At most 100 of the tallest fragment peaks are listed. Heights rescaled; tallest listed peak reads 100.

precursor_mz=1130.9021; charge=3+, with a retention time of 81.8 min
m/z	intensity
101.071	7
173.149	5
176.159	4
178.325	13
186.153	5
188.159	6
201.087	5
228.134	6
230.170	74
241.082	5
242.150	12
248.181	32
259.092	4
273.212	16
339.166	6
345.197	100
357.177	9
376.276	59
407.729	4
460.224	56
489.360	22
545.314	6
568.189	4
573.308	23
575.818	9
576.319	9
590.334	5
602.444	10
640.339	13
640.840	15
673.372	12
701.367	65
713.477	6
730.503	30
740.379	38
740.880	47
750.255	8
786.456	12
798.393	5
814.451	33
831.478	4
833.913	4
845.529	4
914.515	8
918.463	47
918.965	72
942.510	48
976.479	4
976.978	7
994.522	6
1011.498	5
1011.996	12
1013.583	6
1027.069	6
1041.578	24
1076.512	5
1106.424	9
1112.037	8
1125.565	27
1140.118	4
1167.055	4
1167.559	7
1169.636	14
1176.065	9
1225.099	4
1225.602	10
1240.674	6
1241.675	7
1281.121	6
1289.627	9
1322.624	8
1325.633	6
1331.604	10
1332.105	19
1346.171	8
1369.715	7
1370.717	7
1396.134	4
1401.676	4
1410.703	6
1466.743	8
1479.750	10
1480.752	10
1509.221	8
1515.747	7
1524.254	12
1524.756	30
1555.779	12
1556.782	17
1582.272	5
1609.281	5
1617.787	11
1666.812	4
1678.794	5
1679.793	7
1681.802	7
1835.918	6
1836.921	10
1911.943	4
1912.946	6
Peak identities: imm(Q) 101.071; int AE 201.087; int QV 228.134; tag ion 230.170; int EE-H2O 241.082; int LQ 242.150; int EE 259.092; b1 345.197; int DLQ 357.177; y1 376.276; b2 460.224; y2 489.360; a3 545.314; b3 573.308; y7++ 575.818; y7++ 13C 576.319; y3 602.444; y8++ 640.339; y8++ 13C 640.840; a4 673.372; b4 701.367; y4-NH3 713.477; y4 730.503; y10++ 740.379; y10++ 13C 740.880; a5 786.456; b5 814.451; y5 845.529; a6 914.515; y14++ 918.463; y14++ 13C 918.965; b6 942.510; y6 994.522; y16++ 1011.498; a7 1013.583; b7 1041.578; y19-NH3++ 1167.055; y19-NH3++ 13C 1167.559; b8 1169.636; y20++ 1225.099; y20++ 13C 1225.602; b9 1240.674; b9 13C 1241.675; b10 1369.715; b10 13C 1370.717; y10 1479.750; y10 13C 1480.752; b12 1555.779; b12 13C 1556.782; y14 1835.918; y14 13C 1836.921; b16 1911.943; b16 13C 1912.946
Top hit: [TMT6plex]-N[Deamidated]DLQLQVQAEADGLADAEERC[Methylthio]DQLIK[TMT6plex], probability 99%
Mods: a TMT 6/10/11-plex tag on the N-terminus, deamidation on N1, methylthio (MMTS) blocking on C21 and a TMT 6/10/11-plex tag on K26 | Molecular formula: C136[13C]8H238N36[15N]2O51S2 | Mass error: -0.1 ppm | Share of listed intensity explained: 72% | Cleavages seen: 20 of 25 | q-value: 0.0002 | Taxon: Mus musculus | Observed mass: 3389.684 Da | Stretches of unproven order: A11-D12, G13-D16, A17-E18

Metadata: The sample was obtained from Mus musculus. The proteins were cleaved with trypsin. Instrument for these spectra: Orbitrap Fusion Lumos.